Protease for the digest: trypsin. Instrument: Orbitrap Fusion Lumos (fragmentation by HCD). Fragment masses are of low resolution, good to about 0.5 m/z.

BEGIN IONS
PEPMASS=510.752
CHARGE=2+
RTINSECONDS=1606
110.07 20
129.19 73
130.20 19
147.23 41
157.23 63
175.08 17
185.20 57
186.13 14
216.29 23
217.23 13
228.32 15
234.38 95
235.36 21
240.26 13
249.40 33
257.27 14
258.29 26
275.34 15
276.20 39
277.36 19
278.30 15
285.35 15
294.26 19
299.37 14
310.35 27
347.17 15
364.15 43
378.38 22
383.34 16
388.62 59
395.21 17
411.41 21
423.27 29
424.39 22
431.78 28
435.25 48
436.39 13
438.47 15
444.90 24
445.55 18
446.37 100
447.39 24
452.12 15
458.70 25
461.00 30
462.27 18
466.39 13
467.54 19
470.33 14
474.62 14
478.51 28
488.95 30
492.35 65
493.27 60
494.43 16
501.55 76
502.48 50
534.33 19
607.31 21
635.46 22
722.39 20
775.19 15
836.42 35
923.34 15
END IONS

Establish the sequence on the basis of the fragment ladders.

Precursor at m/z 510.752 and 2+, hence neutral mass 1019.489 Da.

y ladder, starting at 19.018 for water plus a proton, read from the C-terminus:
y1 147.23: +128.21 = K/Q
y2 234.38: +87.15 = S
y4 378.38: +144.00 = a gap consistent with G + S
y5 435.25: +56.87 = G
y6 534.33: +99.08 = V
y7 635.46: +101.13 = T
y8 722.39: +86.93 = S
y 836.42: +114.03 = perhaps N, or G + G
y 923.34: +86.92 = S
Going from the last y ion to the whole peptide (MH+): 97.16 = P

b ions in order from the N-terminus, measured from a proton (1.007):
b2 185.20: +184.19 = a gap consistent with A + L/I, or P + S
b 299.37: +114.17 = perhaps N, or G + G

Sequence with mass gaps: PS[gap 114.17]STVG[gap 144.00]S(K/Q).

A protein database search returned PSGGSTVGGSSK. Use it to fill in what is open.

114.17 = GG (calculated 114.043)
144.00 = GS (calculated 144.053)
Total: 1019.488 Da calculated, 1019.489 Da from the precursor.

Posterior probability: 0.99
Fragment matches: 129.19: y1-H2O | 147.23: y1 | 157.23: a2 | 185.20: b2 | 216.29: y2-H2O | 234.38: y2 | 299.37: b4 | 378.38: y4 | 435.25: y5 | 436.39: y5 iso1 | 462.27: y11++ | 501.55: prec-H2O++ | 534.33: y6 | 635.46: y7 | 722.39: y8 | 836.42: y10 | 923.34: y11